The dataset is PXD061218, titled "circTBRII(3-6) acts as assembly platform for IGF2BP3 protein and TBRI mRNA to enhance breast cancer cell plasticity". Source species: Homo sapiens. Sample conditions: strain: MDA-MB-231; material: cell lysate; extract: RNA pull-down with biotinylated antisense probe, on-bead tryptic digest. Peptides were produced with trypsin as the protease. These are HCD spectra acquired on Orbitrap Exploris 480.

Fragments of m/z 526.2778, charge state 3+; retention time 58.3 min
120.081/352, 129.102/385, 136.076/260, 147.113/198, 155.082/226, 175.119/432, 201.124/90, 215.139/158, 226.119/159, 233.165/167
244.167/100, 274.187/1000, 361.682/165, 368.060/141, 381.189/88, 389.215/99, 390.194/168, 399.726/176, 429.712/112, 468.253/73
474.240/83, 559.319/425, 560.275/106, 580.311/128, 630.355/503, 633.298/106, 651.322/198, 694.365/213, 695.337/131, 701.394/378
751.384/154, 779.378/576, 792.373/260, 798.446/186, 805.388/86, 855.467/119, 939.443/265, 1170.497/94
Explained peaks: 274.19 -> y(2), 779.38 -> b(9), 630.36 -> y(6), 175.12 -> y(1), 559.32 -> y(5), 701.39 -> y(7), 155.08 -> internal-PG, 651.32 -> b(7), 798.45 -> y(8), 399.73 -> y(8)(2+), 390.19 -> b(9)(2+), 361.68 -> b(8)(2+), 226.12 -> internal-AGP, 751.38 -> a(9), 855.47 -> y(9), 429.71 -> b(10)-18(2+), 389.22 -> y(3), 381.19 -> b(9)-18(2+), 474.24 -> b(11)(2+)
Suggested sequence: GRPGPEGAGPAAGLDVR
ID confidence: 0.99
Mods: none; Elemental formula: C66H109N23O22; Monoisotopic mass: 1575.8118 Da; Precursor mass error: -0.1 ppm; Intensity explained: 61%; Backbone bonds with an ion: 9 of 16; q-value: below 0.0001; Protein match: Krueppel-like factor 16 (KLF16, Q9BXK1); Organism: Homo sapiens